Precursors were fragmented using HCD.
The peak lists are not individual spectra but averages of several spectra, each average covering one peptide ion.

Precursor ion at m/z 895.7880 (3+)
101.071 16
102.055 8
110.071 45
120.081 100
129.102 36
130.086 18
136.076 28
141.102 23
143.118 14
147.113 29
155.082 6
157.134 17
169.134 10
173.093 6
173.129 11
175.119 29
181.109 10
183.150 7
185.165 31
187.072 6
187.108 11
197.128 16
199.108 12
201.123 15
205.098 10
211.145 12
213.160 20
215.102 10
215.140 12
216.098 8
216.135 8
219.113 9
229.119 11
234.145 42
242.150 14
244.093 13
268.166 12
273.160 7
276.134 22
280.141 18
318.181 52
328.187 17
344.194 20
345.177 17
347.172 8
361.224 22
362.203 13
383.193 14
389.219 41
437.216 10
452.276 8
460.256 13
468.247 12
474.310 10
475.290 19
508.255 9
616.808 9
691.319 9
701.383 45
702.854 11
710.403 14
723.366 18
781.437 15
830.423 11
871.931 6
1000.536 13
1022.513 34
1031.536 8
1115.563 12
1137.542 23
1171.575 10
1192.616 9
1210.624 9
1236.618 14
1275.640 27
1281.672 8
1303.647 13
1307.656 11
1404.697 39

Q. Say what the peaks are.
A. y1 at 147.113, y2 at 234.145, y3 at 362.203, y4 at 475.290, y6 at 701.383, y7 at 830.423, y9 at 1000.536, y10 at 1137.542, y11 at 1236.618, y12 at 1307.656, y13 at 1404.697, y13++ at 702.854, b3 at 318.181, b4 at 389.219, b7 at 710.403, b8 at 781.437, b12 at 1210.624, b13 at 1281.672, b18++ at 871.931, y1-H2O at 129.102, y1-NH3 at 130.086, y2-H2O at 216.135, y3-H2O at 344.194, y3-NH3 at 345.177, y3-NH3++ at 173.093, b12-H2O at 1192.616, a2 at 143.118, a4 at 361.224, LD-CO internal at 201.123, GF internal at 205.098, QS internal at 216.098, FA internal at 219.113, LD internal at 229.119, LQ internal at 242.150, PAV internal at 268.166, GFA internal at 276.134, AHA internal at 280.141, HALD internal at 437.216, PELQ internal at 468.247, imm(Q) at 101.071, imm(E) at 102.055, imm(H) at 110.071, imm(F) at 120.081

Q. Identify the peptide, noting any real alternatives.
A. LGFAIAHALDNSAPAVDGIEPELQSK + a sodium ion in place of a proton (+21.982 Da) (site open)
Match probability: 99%

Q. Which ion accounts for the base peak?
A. The ion observed at m/z 120.081 is imm(F). It represents the immonium ion of phenylalanine.

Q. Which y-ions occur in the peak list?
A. y1, y2, y3, y4, y6, y7, y9, y10, y11, y12 and y13.

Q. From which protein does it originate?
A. NADH-quinone oxidoreductase subunit G (nuoG, P33602), residues 457 to 482.